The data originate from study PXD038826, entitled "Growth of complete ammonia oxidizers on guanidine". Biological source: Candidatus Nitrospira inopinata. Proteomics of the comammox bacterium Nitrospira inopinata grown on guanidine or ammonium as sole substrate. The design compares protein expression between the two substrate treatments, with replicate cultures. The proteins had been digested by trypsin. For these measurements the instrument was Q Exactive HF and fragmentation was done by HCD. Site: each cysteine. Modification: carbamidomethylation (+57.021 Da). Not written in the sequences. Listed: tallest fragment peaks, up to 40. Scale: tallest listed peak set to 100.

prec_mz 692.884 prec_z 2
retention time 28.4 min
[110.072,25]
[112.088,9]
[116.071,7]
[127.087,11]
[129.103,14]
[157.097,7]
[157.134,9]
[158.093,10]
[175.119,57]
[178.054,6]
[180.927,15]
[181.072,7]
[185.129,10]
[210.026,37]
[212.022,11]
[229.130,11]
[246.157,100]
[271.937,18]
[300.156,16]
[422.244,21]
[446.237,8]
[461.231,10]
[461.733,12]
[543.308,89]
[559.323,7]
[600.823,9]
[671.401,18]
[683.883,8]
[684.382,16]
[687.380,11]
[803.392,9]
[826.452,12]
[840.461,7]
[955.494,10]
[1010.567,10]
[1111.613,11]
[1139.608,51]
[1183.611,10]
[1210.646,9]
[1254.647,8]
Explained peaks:
imm(R-NH3): 112.088
a2: 157.134
y1-NH3: 158.093
y1: 175.119
b2: 185.129
y2-NH3: 229.130
y2: 246.157
b3: 300.156
y7²⁺: 422.244
y4: 446.237
y9²⁺: 543.308
y5: 559.323
y10²⁺: 600.823
precursor-H2O²⁺: 683.883
y6: 687.380
y8-NH3: 955.494
b9: 1010.567
a10: 1111.613
b10: 1139.608
y10-NH3: 1183.611
b11: 1210.646
y11-NH3: 1254.647
Candidates:
* IADLERQLAEAR (0.99)
Theoretical neutral mass: 1383.7470 Da | Explained intensity: 67% | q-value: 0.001 | Protein: Putative Outer membrane protein, OmpA/MotB family (NITINOP_3176, A0A0S4L0I5) | Residues: 138-149 | Protein's organism: Candidatus Nitrospira | Precursor neutral mass: 1383.753 Da | Stretches of unproven order: I1-A2, L4-E5